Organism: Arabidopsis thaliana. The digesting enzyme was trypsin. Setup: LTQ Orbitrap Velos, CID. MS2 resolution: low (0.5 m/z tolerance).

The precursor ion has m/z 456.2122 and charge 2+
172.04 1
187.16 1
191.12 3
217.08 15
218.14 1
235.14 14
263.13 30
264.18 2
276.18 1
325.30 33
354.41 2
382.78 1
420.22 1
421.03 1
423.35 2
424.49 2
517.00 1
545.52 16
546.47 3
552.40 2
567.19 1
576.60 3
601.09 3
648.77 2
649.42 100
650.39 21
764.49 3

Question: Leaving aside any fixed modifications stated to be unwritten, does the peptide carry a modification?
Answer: Yes, this peptide carries oxidation on M1.

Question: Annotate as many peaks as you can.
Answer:
ion	m/z
y6	649.42
y6²⁺	325.30
y7	764.49
b2	263.13
b6	650.39
a2	235.14

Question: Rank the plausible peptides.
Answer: M[Oxidation]DTKGTDK - 0.99